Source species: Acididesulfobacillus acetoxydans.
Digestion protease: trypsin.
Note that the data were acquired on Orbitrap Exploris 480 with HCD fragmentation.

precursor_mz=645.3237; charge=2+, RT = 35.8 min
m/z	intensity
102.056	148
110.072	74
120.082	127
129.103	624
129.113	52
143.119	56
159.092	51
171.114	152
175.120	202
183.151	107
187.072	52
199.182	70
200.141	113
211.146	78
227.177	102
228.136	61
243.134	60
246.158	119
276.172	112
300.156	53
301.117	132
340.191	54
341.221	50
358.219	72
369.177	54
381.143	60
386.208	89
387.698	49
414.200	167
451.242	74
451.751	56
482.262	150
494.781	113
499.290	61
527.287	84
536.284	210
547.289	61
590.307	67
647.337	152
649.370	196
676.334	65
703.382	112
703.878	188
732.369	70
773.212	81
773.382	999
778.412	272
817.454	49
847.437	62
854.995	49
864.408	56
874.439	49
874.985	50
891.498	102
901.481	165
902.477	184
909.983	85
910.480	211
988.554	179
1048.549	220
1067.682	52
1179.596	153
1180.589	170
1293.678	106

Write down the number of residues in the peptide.
The peptide has 11 residues.

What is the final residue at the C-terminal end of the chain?
Arginine [R].

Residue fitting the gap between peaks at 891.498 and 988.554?
The peaks are 97.056 apart, matching proline (P) with residue mass 97.053.

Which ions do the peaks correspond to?
a1 102.06, immonium F 120.08, immonium R 129.11, y1 175.12, b2 187.07, internal-PLE 340.19, b4-H2O 381.14, y8++ 494.78, y4 536.28, y5 649.37, y6 778.41, y7 891.50, y8 988.55

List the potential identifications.
EGDPLEIFVDR
Certainty: 99%
Another precursor seems to contribute: LGENILLMFKPETAEAR (3+, m/z 644.68): b2 171.11, y2 246.16, b3 300.16, b4 414.20, b5 527.29, y5 547.29, y7 773.38, y8 901.48, y9 1048.55, y10 1179.60